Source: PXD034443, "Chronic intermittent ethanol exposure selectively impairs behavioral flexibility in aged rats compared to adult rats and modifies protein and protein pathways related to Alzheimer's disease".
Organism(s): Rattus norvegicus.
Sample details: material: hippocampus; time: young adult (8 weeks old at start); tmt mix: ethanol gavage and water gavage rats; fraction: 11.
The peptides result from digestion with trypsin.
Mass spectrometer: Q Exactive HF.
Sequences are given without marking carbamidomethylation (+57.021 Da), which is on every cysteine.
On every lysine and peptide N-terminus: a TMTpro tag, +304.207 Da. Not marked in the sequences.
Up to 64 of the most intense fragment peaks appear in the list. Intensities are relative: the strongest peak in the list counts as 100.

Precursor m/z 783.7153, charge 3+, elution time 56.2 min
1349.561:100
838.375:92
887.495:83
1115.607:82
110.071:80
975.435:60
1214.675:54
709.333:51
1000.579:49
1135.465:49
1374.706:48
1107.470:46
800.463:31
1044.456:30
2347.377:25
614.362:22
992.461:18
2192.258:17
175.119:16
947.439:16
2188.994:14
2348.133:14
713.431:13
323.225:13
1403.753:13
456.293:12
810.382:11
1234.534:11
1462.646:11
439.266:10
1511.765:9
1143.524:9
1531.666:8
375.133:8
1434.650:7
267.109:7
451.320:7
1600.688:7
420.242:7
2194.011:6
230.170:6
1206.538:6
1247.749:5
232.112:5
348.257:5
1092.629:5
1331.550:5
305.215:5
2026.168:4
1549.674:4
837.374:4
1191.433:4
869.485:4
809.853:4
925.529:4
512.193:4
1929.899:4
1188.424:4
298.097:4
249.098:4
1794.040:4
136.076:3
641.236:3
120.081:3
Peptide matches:
1. DSSDEHCVDISSVGTPLAR (confidence 99%)
PTMs: only the fixed ones; Chemical formula: C90[13C]7H158N26[15N]2O37S; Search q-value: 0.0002; Protein match: Voltage-dependent R-type calcium channel subunit alpha-1E (Cacna1e, Q07652); Residues whose order the peaks leave open: S2-D4, G14-T15, P16-A18
Peak assignments:
175.119	y1
456.293	y4
614.362	y6
713.431	y7
800.463	y8
887.495	y9
1000.579	y10
1115.607	y11
1214.675	y12
1374.706	y13
1511.765	y14
1929.899	y18
420.242	b1
709.333	b4
838.375	b5
975.435	b6
1135.465	b7
1234.534	b8
1349.561	b9
1462.646	b10
1549.674	b11
439.266	y4-NH3
869.485	y9-H2O
1331.550	b9-H2O
1531.666	b11-H2O
809.853	b12-H2O++
810.382	a5
947.439	a6
1107.470	a7
1206.538	a8
1434.650	a10
249.098	int. EH-H2O
267.109	int. EH
298.097	int. HC
375.133	int. CVD
512.193	int. HCVD
110.071	imm. H
305.215	intact tag